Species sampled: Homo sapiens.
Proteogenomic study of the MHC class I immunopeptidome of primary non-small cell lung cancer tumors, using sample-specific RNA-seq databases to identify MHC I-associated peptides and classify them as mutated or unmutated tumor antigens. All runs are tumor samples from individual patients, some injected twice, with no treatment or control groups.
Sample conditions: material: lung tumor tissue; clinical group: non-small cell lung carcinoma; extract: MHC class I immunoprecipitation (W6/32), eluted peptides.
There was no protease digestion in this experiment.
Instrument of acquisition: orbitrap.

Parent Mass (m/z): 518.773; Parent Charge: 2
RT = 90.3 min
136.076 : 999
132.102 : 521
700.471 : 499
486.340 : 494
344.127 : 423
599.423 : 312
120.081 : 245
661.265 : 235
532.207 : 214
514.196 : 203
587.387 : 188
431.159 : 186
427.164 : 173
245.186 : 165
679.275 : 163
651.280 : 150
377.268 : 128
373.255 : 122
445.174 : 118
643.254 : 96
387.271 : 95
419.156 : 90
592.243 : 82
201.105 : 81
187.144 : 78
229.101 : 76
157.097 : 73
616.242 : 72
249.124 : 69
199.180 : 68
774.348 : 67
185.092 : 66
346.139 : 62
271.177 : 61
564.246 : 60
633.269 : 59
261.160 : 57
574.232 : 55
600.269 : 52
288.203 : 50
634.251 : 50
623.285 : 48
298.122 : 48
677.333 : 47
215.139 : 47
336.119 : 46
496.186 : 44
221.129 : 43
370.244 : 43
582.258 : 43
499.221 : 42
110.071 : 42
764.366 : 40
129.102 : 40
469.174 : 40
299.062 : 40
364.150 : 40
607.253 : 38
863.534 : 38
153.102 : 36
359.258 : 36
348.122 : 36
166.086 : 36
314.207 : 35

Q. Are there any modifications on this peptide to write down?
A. No, none to report.

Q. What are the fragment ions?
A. y1 132.102, y2 245.186, b2 185.092, b4 431.159, b5 532.207, b6 679.275, b3-H2O 298.122, b5-H2O 514.196, b6-H2O 661.265, b7-H2O 774.348, a2 157.097, a6 651.280, internal PMD 344.127, internal DTF-H2O 346.139, internal MDT 348.122, internal DTF 364.150, internal PMDT 445.174, internal PMDTF 592.243, Imm-F 120.081

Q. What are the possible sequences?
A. SPMDTFLLI
P(correct): 0.99

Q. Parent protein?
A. Leukocyte immunoglobulin-like receptor subfamily B member 4 (LILRB4, Q8NHJ6), residues 148 to 156.

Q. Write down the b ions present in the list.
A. b2, b4, b5 and b6.